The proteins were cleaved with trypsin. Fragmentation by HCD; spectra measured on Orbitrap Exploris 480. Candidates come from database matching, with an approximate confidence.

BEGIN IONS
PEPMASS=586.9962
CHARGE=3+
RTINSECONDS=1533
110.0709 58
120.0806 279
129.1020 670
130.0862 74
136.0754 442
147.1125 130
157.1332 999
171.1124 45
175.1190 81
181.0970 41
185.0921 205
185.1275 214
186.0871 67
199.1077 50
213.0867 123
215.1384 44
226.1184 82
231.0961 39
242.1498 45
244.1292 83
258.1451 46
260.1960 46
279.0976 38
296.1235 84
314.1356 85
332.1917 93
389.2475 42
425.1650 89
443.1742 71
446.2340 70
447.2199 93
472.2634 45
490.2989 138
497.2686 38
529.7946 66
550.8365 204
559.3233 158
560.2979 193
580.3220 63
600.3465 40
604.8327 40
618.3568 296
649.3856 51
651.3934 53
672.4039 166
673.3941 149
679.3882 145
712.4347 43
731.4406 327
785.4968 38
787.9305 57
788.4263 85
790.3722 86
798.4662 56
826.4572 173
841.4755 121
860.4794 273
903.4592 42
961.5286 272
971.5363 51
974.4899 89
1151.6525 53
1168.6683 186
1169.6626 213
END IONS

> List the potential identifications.
1) AIYDKPTANIILNGQK (almost certain, 99%)

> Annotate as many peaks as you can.
129.1020,y1-H2O
130.0862,y1-NH3
136.0754,Y immonium
147.1125,y1
157.1332,a2
185.1275,b2
258.1451,y2-NH3
332.1917,y3
446.2340,y4
497.2686,PTANI internal
559.3233,y5
672.4039,y6
785.4968,y7
787.9305,y14++
788.4263,y14++ isotope
974.4899,b9
1151.6525,y11-NH3
1168.6683,y11
1169.6626,y11 isotope